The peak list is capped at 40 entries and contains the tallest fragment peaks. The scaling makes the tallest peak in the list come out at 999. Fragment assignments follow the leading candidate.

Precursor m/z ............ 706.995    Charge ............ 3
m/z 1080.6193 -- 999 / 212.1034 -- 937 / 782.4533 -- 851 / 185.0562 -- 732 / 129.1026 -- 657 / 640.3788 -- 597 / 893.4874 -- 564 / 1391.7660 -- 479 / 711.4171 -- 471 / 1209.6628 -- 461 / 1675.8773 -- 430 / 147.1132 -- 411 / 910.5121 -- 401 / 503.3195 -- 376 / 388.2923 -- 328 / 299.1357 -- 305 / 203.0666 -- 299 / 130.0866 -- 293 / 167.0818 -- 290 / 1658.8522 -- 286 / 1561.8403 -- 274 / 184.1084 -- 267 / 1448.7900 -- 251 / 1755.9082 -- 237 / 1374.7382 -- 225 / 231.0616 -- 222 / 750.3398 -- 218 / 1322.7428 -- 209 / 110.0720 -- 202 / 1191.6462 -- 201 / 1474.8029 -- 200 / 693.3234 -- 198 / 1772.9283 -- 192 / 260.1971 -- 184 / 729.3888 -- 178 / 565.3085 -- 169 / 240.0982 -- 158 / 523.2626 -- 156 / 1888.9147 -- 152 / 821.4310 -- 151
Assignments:
- 147.1132: y1 +K
- 260.1971: y2 +I
- 388.2923: y3 +K
- 503.3195: y4 +D
- 640.3788: y5 +H
- 711.4171: y6 +A
- 782.4533: y7 +A
- 910.5121: y8 +Q
- 1080.6193: y10 +GL
- 1209.6628: y11 +E
- 1322.7428: y12 +L
- 1888.9147: y17
- 231.0616: b2 +DD
- 129.1026: y1-H2O
- 130.0866: y1-NH3
- 893.4874: y8-NH3
- 1191.6462: y11-H2O
- 1391.7660: y13-H2O
- 203.0666: a2
- 184.1084: PN-CO internal
- 212.1034: PN internal
- 110.0720: immonium H
Shortlist:
  DDPNS[Phospho]TSLEGLQAAHDKIK | favoured, 65%
  DDPNSTS[Phospho]LEGLQAAHDKIK | outside chance, 20%
  DDPNST[Phospho]SLEGLQAAHDKIK | outside chance, 10%
Localization is not certain.
Source protein: LIM zinc-binding domain-containing protein (A0A913WS59)
Position in protein: 222-240
Protein's organism: Exaiptasia diaphana

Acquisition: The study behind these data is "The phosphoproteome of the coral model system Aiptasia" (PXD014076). Taxonomy: Exaiptasia diaphana. Phosphoproteomics of the sea anemone Aiptasia comparing aposymbiotic (symbiont-free) and symbiotic anemones. Sample details: material: whole anemones; extract: TiO2 phosphopeptide enrichment after high pH fractionation. The digesting enzyme was trypsin. Fragment peaks have been charge-reduced to 1+ wherever their charge could be determined.